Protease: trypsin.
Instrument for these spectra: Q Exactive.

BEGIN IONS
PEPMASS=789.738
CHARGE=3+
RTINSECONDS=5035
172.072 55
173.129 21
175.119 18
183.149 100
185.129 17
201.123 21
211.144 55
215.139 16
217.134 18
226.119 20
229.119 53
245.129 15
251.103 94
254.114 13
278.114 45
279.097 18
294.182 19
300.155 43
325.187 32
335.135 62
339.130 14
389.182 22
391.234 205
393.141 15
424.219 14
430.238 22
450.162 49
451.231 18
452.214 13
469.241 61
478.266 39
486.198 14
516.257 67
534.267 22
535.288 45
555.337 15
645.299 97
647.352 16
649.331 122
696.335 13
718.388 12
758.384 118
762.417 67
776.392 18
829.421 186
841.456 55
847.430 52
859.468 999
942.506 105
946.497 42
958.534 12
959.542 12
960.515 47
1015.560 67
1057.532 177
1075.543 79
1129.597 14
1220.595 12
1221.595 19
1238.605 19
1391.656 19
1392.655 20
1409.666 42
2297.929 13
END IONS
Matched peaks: 294.182 is y2 +FK, 391.234 is y3 +P, 478.266 is y4 +S, 535.288 is y5 +G, 649.331 is y6 +N, 762.417 is y7 +L, 859.468 is y8 +P, 430.238 is y8++, 958.534 is y9 +V, 1015.560 is y10 +G, 1129.597 is y11 +N, 534.267 is b5, 776.392 is b7 +EL, 847.430 is b8 +A, 424.219 is b8++, 960.515 is b9 +L, 1075.543 is b10 +D, 1238.605 is b11 +Y, 1409.666 is b13 +NG, 841.456 is y8-H2O, 516.257 is b5-H2O, 645.299 is b6-H2O, 758.384 is b7-H2O, 829.421 is b8-H2O, 942.506 is b9-H2O, 1057.532 is b10-H2O, 1220.595 is b11-H2O, 1391.656 is b13-H2O, 1392.655 is b13-NH3, 696.335 is b13-H2O++, 172.072 is int(NG), 183.149 is int(PL-CO), 185.129 is int(LA), 201.123 is int(LD-CO), 211.144 is int(PL), 217.134 is int(PF-CO), 229.119 is int(LD), 245.129 is int(PF), 251.103 is int(DY-CO), 278.114 is int(YN), 279.097 is int(DY), 300.155 is int(ALD), 325.187 is int(PLN), 335.135 is int(YNG), 389.182 is int(GSPF), 393.141 is int(DYN), 450.162 is int(DYNG), 451.231 is int(HELA), 469.241 is int(PLNGS), 647.352 is int(PGLHEL), 959.542 is y9 isotope
What it could be:
  EPGLHELALDYNGVPLNGSPFK (near certain)
Mods: none
Molecular formula: C108H163N27O33
Calculated monoisotopic mass: 2366.1907 Da
Backbone bonds with an ion: 15 of 21
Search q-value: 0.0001
Neutral mass: 2366.192 Da
Residues the ladder does not order: E1-H5, E6-L7, F21-K22